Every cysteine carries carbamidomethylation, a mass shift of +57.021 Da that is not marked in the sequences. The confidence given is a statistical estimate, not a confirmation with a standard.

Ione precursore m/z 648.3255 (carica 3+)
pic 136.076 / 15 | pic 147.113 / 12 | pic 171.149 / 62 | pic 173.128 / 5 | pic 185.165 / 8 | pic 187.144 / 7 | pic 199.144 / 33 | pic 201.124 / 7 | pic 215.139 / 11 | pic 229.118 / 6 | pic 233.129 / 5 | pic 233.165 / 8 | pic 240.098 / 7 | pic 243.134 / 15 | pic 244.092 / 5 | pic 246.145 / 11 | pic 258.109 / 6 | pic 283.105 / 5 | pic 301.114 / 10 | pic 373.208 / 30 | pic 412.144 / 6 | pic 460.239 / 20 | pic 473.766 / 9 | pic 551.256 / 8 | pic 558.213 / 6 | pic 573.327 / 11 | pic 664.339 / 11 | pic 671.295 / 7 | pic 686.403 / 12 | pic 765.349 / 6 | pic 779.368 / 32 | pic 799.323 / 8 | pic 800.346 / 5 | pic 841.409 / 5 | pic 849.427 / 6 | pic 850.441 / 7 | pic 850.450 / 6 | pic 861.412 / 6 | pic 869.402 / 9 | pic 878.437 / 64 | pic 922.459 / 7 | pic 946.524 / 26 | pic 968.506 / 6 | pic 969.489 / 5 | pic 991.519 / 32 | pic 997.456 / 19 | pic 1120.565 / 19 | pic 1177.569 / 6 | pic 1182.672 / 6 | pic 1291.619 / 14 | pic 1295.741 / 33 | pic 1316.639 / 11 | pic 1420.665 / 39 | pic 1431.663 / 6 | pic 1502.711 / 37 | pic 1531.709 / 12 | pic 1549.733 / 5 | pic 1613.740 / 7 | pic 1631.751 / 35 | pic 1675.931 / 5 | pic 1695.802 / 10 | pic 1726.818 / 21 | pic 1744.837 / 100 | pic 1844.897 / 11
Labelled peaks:
147.11 → y1 +K
373.21 → y3 +PE
460.24 → y4 +S
573.33 → y5 +I
686.40 → y6 +L
946.52 → y8 +PY
473.77 → y8(2+)
1431.66 → y12
1502.71 → y13 +A
1631.75 → y14 +E
1744.84 → y15 +L
922.46 → y16(2+) +V
199.14 → b2 +VV
869.40 → b8
997.46 → b9 +Q
1613.74 → y14-H2O
1726.82 → y15-H2O
171.15 → a2
841.41 → a8
173.13 → int. IS-CO
201.12 → int. IS
215.14 → int. LE-CO
243.13 → int. LE
136.08 → immonium Y
Interpretation: VVLEADGYQPYLISPEK plus a sodium ion in place of a proton (+21.982 Da), site not determined
Confidence in the match: 90%

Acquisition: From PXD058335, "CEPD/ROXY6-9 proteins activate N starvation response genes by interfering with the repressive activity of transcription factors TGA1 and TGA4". Sampled organism(s): Arabidopsis thaliana. Roots labeled with 150 µM biotin for 1 h; streptavidin bead enrichment of biotinylated proteins, SDS-PAGE in-gel trypsin digest, C18 StageTip cleanup; nanoLC-MS/MS on Q Exactive HF, DDA top10 HCD. Recorded for this sample: strain: Col-0; material: root; treatment: biotin 150 µM, 1 h; extract: streptavidin pull-down of biotinylated proteins. Digestion protease: trypsin. Instrument | Q Exactive HF. Fragment m/z values are singly charged equivalents where a charge could be assigned, and as recorded otherwise.